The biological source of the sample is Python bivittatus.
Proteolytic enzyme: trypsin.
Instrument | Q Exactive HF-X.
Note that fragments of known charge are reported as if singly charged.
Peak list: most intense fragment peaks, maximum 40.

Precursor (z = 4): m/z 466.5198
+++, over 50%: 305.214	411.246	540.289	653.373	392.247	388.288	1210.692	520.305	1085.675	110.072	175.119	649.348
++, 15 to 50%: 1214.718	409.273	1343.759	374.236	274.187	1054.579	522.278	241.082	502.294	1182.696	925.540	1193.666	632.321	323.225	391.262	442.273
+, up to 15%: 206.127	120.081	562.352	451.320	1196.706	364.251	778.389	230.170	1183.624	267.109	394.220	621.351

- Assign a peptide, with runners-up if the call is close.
  (tmtpro)-SQEEK(tmtpro)LEHVR 0.99

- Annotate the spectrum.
  175.12 y1 | 274.19 y2 | 411.25 y3 | 206.13 y3^2 | 540.29 y4 | 653.37 y5 | 1085.68 y6 | 1214.72 y7 | 1343.76 y8 | 392.25 b1 | 520.31 b2 | 649.35 b3 | 778.39 b4 | 1210.69 b5 | 394.22 y3-17 | 522.28 y4-18 | 1196.71 y7-18 | 502.29 b2-18 | 632.32 b3-17 | 1193.67 b5-17 | 364.25 a1 | 621.35 a3 | 1182.70 a5 | 267.11 int EH | 562.35 int EK(tmtpro) | 110.07 imm. H | 305.21 tag ion

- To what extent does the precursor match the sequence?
  The mass error is -0.3 ppm, as the calculated m/z is 466.5200.

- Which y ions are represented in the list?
  y1, y2, y3, y4, y5, y6, y7 and y8.